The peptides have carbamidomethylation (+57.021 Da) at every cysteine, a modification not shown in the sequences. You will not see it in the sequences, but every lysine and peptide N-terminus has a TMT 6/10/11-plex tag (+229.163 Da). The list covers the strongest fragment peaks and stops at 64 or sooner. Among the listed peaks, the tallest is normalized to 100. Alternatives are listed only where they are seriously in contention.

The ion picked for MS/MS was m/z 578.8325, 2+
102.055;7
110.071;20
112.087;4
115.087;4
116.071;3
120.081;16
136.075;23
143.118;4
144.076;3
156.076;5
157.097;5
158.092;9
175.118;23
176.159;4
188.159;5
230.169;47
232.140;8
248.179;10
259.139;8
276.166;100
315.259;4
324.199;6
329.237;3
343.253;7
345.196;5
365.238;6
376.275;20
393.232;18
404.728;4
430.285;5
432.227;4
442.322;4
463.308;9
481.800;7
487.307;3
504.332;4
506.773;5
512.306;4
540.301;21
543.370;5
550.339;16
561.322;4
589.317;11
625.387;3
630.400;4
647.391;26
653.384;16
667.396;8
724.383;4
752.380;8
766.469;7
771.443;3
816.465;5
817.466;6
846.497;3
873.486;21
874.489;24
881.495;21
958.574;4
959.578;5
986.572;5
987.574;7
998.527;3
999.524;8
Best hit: YFILDTR
Est. probability: 0.99
Calculated mass: 1155.6491 Da
Precursor error: +1.2 ppm
Explained intensity: 48%
Backbone bonds with an ion: 6 of 6
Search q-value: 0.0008
Observed mass: 1155.650 Da
Annotated peaks: y1 (175.118); y2 (276.166); b1 (393.232); b2 (540.301); b3 (653.384); b4 (766.469); b5 (881.495); y1-NH3 (158.092); y2-NH3 (259.139); a1 (365.238); a2 (512.306); a3 (625.387); R-NH3 immonium (112.087); F immonium (120.081); Y immonium (136.075); intact tag (230.169)

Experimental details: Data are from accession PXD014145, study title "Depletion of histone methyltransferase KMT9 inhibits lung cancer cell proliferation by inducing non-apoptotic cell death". The analysed material came from Homo sapiens. Cells lysed in RapiGest/HEPES, reduced (DTT), alkylated (iodoacetamide), two-step trypsin digestion, iST desalting, TMT-10plex labelling, high-pH reversed-phase fractionation; nanoLC C18 on Q Exactive Plus, DDA top-10. Experimental condition: strain: A549; material: cells; time: 3 days after transfection; medium: DMEM with 10% fetal calf serum; mixed conditions: siControl and siKMT9alpha knock-down, 4 replicates each. Cleavage enzyme: trypsin. Fragmentation: HCD.